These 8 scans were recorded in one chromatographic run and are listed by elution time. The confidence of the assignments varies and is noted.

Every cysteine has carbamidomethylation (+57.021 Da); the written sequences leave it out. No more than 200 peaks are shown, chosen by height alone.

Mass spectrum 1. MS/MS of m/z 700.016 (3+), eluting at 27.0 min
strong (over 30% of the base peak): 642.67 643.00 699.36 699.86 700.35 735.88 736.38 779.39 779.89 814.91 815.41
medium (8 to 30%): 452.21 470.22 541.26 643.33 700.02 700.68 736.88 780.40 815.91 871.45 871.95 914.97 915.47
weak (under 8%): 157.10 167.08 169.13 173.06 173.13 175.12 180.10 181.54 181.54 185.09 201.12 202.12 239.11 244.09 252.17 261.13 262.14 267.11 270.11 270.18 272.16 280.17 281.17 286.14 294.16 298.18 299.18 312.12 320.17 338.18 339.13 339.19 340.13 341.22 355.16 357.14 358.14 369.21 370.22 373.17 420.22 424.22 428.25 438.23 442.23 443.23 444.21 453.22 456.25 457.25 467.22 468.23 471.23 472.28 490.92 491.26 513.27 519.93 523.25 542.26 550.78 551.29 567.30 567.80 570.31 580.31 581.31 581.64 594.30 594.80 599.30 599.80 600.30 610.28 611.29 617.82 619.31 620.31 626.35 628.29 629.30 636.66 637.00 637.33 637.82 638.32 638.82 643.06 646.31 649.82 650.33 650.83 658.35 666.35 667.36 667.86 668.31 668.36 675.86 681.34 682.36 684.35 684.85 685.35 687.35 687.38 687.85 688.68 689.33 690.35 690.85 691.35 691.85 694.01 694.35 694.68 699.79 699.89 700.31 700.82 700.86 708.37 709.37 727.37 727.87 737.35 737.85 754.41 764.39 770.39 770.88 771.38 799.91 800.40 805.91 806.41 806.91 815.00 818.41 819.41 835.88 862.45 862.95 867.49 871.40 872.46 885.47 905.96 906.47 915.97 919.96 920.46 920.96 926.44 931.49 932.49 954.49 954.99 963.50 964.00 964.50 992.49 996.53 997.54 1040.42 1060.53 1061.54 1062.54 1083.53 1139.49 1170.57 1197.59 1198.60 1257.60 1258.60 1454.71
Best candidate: GDPSIASPVSSPCRPVSSAAR
Probability correct: 99%
Source protein: Midnolin (MIDN, Q504T8)
Protein's organism: Homo sapiens
What each peak is: 175.12 -> y1, 491.26 -> y5, 687.38 -> y7, 550.78 -> y10(2+), 594.30 -> y11(2+), 637.82 -> y12(2+), 687.35 -> y13(2+), 735.88 -> y14(2+), 779.39 -> y15(2+), 814.91 -> y16(2+), 871.45 -> y17(2+), 914.97 -> y18(2+), 963.50 -> y19(2+), 642.67 -> y19(3+), 173.06 -> b2, 270.11 -> b3, 357.14 -> b4, 470.22 -> b5, 541.26 -> b6, 628.29 -> b7, 1083.53 -> y10-NH3, 1170.57 -> y11-NH3, 1257.60 -> y12-NH3, 727.37 -> y14-NH3(2+), 770.39 -> y15-H2O(2+), 770.88 -> y15-NH3(2+), 805.91 -> y16-H2O(2+), 862.45 -> y17-H2O(2+), 905.96 -> y18-H2O(2+), 954.49 -> y19-H2O(2+), 339.13 -> b4-H2O, 452.21 -> b5-H2O, 523.25 -> b6-H2O, 610.28 -> b7-H2O, 442.23 -> a5, 513.27 -> a6, 600.30 -> a7, 694.01 -> precursor-H2O(3+), 700.02 -> precursor(3+), 157.10 -> PS-CO internal, 167.08 -> PS-H2O internal, 173.13 -> SI-CO internal, 185.09 -> PS internal, 201.12 -> SI internal, 272.16 -> SIA internal, 280.17 -> PSI-H2O internal, 298.18 -> PSI internal, 369.21 -> PSIA internal, 456.25 -> PSIAS internal, 281.17 -> PSI-H2O internal isotope, 299.18 -> PSI internal isotope, 340.13 -> b4-H2O isotope, 358.14 -> b4 isotope, 370.22 -> PSIA internal isotope, 443.23 -> a5 isotope, 453.22 -> b5-H2O isotope, 457.25 -> PSIAS internal isotope, 471.23 -> b5 isotope, 542.26 -> b6 isotope, 551.29 -> y10(2+) isotope, 594.80 -> y11(2+) isotope, 611.29 -> b7-H2O isotope, 629.30 -> b7 isotope, 638.32 -> y12(2+) isotope, 638.82 -> y12(2+) 2nd isotope, 643.00 -> y19(3+) isotope, 643.33 -> y19(3+) 2nd isotope, 687.85 -> y13(2+) isotope, 694.35 -> precursor-H2O(3+) isotope, 694.68 -> precursor-H2O(3+) 2nd isotope, 700.35 -> precursor(3+) isotope, 700.68 -> precursor(3+) 2nd isotope, 727.87 -> y14-NH3(2+) isotope, 736.38 -> y14(2+) isotope, 736.88 -> y14(2+) 2nd isotope, 771.38 -> y15-NH3(2+) isotope, 779.89 -> y15(2+) isotope, 780.40 -> y15(2+) 2nd isotope, 806.41 -> y16-H2O(2+) isotope, 806.91 -> y16-H2O(2+) 2nd isotope, 815.41 -> y16(2+) isotope, 815.91 -> y16(2+) 2nd isotope, 862.95 -> y17-H2O(2+) isotope, 871.95 -> y17(2+) isotope, 872.46 -> y17(2+) 2nd isotope, 906.47 -> y18-H2O(2+) isotope, 915.47 -> y18(2+) isotope, 915.97 -> y18(2+) 2nd isotope, 954.99 -> y19-H2O(2+) isotope, 964.00 -> y19(2+) isotope, 964.50 -> y19(2+) 2nd isotope, 1258.60 -> y12-NH3 isotope

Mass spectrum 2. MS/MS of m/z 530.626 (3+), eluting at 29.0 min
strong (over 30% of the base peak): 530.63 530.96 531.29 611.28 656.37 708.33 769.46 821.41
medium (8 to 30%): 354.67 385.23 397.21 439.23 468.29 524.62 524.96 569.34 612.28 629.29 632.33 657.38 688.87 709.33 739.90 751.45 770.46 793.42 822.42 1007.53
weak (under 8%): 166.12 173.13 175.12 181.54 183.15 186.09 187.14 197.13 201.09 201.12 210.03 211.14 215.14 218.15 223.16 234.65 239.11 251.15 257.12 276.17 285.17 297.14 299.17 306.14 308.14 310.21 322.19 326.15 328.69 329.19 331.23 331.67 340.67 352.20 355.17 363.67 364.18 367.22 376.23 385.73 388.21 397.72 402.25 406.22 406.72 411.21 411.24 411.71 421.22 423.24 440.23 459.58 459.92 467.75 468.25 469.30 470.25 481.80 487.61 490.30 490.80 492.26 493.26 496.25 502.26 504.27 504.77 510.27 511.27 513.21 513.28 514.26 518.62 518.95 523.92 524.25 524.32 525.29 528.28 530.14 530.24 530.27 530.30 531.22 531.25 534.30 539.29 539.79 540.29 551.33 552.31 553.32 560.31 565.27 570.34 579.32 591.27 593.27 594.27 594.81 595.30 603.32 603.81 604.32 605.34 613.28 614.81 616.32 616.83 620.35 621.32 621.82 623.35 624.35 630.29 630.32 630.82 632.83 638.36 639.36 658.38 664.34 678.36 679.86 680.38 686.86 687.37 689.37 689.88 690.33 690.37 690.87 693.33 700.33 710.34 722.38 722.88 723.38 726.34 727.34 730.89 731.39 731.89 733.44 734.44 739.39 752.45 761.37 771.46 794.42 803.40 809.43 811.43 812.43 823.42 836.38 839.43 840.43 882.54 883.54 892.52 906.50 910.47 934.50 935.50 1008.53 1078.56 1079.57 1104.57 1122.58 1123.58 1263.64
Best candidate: LSSSAIPHLHSEALK
Probability correct: 35%
What each peak is: 331.23 -> y3, 166.12 -> y3(2+), 201.12 -> b2, 793.42 -> b8, 397.21 -> b8(2+), 906.50 -> b9, 630.32 -> b12(2+), 722.38 -> b14(2+), 686.86 -> y13-NH3(2+), 388.21 -> b8-H2O(2+), 513.28 -> b10-H2O(2+), 621.32 -> b12-H2O(2+), 173.13 -> a2, 524.62 -> precursor-H2O(3+), 530.63 -> precursor(3+), 397.72 -> b8(2+) isotope, 524.96 -> precursor-H2O(3+) isotope, 525.29 -> precursor-H2O(3+) 2nd isotope, 530.96 -> precursor(3+) isotope, 531.29 -> precursor(3+) 2nd isotope, 621.82 -> b12-H2O(2+) isotope, 630.82 -> b12(2+) isotope, 687.37 -> y13-NH3(2+) isotope, 722.88 -> b14(2+) isotope, 723.38 -> b14(2+) 2nd isotope, 794.42 -> b8 isotope

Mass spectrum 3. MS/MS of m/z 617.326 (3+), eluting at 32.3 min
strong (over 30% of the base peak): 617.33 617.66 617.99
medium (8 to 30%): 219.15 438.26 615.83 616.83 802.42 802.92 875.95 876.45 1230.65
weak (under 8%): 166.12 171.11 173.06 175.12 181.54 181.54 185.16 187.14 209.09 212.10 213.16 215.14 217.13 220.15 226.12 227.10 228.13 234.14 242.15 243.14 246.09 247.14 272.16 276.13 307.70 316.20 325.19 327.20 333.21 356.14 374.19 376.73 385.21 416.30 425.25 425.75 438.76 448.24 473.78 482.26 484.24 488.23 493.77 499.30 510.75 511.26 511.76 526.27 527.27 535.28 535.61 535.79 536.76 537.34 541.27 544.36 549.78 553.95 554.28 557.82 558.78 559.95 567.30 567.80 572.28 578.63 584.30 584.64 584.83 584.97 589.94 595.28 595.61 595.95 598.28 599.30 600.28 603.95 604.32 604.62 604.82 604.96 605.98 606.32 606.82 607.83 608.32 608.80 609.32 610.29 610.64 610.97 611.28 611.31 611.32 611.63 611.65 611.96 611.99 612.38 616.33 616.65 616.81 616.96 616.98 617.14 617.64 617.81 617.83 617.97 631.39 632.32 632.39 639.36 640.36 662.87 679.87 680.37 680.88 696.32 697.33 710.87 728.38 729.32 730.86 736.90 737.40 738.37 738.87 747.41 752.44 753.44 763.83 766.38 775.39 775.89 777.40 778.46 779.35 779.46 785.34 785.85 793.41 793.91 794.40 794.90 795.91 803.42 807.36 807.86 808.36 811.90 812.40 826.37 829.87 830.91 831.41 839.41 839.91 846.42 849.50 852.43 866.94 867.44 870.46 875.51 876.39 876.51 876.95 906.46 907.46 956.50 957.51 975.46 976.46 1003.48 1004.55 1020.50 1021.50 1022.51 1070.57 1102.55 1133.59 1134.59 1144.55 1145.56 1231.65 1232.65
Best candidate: no peptide assigned

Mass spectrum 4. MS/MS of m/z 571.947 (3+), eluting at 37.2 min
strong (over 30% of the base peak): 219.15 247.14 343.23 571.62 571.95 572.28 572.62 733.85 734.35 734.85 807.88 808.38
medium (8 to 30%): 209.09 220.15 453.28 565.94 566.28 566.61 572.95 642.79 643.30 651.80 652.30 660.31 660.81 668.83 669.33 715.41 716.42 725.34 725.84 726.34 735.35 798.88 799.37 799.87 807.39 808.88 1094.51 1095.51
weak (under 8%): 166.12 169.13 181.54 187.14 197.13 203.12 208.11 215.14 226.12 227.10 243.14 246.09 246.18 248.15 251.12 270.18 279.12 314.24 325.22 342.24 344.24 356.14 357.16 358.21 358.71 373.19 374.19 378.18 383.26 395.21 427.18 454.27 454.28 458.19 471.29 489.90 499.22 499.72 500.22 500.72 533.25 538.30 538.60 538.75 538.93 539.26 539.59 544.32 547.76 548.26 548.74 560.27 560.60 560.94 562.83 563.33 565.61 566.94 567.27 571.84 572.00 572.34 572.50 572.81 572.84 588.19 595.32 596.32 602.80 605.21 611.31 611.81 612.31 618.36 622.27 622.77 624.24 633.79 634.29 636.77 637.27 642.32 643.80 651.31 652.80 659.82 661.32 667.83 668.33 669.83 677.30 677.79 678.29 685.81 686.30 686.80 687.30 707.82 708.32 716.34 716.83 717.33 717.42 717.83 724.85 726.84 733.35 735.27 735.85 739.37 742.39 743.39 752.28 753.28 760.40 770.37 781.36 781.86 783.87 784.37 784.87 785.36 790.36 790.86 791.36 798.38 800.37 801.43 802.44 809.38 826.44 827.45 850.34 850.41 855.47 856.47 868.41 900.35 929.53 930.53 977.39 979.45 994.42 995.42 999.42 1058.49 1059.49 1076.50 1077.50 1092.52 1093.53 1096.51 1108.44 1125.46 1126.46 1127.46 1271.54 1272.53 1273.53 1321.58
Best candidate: no reliable match

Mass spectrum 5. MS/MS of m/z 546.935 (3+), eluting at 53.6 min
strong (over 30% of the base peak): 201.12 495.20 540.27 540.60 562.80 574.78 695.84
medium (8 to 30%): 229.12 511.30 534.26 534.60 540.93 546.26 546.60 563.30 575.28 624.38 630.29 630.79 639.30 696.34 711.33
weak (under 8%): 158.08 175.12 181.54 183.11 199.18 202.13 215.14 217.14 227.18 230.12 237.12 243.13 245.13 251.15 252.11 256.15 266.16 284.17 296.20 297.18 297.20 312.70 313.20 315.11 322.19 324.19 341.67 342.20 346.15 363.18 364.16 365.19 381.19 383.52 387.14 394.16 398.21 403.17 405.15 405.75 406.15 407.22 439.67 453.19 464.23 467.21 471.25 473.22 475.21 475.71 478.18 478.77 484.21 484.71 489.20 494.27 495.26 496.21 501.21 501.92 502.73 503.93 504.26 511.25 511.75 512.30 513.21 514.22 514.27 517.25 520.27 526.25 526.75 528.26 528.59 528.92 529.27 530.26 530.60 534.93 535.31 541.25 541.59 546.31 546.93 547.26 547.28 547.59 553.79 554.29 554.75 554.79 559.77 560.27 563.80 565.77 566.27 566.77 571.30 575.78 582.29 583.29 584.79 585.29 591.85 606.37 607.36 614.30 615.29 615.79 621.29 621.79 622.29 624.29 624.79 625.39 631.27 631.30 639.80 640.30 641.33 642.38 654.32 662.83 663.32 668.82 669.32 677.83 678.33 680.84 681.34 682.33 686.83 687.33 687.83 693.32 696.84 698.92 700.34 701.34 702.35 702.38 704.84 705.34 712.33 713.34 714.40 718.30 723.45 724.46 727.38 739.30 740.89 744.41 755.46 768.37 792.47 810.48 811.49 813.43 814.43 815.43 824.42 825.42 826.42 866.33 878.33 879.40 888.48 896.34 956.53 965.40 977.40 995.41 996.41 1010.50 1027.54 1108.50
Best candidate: unidentified

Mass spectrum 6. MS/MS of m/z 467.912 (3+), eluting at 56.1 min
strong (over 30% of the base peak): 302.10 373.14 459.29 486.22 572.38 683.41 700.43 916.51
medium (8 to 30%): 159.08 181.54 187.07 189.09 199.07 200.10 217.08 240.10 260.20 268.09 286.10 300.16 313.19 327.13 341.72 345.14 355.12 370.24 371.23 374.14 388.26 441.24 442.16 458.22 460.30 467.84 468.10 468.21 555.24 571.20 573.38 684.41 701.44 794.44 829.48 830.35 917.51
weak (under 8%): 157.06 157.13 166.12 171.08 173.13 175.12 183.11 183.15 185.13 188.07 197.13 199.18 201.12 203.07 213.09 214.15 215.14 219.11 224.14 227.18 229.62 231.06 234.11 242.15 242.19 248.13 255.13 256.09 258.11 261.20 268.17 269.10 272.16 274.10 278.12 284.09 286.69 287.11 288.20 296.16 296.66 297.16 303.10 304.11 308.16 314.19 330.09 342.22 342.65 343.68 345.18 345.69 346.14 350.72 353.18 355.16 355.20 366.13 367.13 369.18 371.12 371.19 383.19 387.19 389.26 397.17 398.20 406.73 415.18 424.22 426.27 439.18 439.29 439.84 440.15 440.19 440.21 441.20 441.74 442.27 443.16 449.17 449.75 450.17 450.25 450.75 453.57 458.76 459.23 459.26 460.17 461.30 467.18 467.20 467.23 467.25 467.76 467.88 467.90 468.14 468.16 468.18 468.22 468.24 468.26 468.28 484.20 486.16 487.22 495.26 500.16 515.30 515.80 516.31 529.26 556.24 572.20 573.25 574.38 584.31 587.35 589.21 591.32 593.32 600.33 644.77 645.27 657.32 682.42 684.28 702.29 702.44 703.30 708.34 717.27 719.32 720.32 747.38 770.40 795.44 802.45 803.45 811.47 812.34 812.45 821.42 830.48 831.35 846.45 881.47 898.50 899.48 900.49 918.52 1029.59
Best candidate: no confident match

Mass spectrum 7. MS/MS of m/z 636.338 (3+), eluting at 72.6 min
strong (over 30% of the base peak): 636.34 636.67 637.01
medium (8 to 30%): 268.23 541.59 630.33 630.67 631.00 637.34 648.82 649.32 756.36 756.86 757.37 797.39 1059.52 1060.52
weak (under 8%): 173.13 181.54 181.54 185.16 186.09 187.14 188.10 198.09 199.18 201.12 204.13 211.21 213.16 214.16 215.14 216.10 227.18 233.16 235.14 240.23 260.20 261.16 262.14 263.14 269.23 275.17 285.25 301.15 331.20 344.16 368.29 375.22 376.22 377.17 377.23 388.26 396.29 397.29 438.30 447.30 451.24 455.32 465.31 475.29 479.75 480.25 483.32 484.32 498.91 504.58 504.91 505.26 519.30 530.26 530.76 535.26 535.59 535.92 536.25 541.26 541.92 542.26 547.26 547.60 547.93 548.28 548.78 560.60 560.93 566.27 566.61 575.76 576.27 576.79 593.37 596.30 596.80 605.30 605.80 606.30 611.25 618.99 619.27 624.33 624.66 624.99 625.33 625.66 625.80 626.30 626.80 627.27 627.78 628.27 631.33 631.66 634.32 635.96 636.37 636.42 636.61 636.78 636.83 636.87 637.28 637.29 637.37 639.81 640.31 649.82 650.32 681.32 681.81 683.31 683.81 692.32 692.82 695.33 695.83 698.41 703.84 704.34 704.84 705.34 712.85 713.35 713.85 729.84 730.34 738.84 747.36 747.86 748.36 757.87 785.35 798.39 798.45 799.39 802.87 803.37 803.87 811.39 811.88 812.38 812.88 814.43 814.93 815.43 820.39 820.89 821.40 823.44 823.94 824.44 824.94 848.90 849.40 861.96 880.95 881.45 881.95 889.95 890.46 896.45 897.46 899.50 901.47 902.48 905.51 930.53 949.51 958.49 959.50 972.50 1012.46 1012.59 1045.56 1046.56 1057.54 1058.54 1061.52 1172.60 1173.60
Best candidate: no confident match

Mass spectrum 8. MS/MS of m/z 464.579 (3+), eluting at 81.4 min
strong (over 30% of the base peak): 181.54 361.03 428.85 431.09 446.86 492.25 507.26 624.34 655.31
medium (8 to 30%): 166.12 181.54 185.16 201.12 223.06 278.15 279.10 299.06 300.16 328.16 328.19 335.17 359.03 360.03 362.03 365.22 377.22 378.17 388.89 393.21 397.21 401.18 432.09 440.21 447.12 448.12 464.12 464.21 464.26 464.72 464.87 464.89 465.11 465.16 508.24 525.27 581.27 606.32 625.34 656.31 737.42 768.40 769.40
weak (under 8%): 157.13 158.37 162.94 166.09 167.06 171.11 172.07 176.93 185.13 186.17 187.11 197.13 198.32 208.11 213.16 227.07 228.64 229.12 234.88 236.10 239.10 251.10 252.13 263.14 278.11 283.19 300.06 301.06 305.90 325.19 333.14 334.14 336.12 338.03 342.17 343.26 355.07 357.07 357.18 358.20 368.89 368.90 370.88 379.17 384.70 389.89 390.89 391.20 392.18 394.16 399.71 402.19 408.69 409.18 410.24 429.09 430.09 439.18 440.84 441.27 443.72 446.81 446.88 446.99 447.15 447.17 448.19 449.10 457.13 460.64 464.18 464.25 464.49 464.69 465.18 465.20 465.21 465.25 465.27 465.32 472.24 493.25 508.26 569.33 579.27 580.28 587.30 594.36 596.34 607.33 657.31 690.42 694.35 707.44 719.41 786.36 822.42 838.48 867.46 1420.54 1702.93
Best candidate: QPALDVLYDVMK
Probability correct: 99%
Source protein: Eukaryotic translation initiation factor 3 subunit A (EIF3A, Q14152)
Protein's organism: Homo sapiens
What each peak is: 278.15 -> y2, 377.22 -> y3, 492.25 -> y4, 655.31 -> y5, 328.16 -> y5(2+), 768.40 -> y6, 384.70 -> y6(2+), 867.46 -> y7, 410.24 -> b4, 525.27 -> b5, 624.34 -> b6, 737.42 -> b7, 208.11 -> b2-H2O, 393.21 -> b4-NH3, 507.26 -> b5-H2O, 508.24 -> b5-NH3, 606.32 -> b6-H2O, 719.41 -> b7-H2O, 596.34 -> a6, 300.16 -> ALD internal, 328.19 -> LDV internal, 378.17 -> YDV internal, 392.18 -> LYD internal, 397.21 -> PALD internal, 441.27 -> LDVL internal, 379.17 -> YDV internal isotope, 493.25 -> y4 isotope, 508.26 -> b5-H2O isotope, 607.33 -> b6-H2O isotope, 625.34 -> b6 isotope, 656.31 -> y5 isotope, 657.31 -> y5 2nd isotope, 769.40 -> y6 isotope

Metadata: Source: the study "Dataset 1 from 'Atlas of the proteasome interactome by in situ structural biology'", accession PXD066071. The material is from Homo sapiens. The sample: treatment: in situ SDA crosslinking with UV; fraction: SEC fraction 9. Protease used: trypsin. Measured on Orbitrap Eclipse.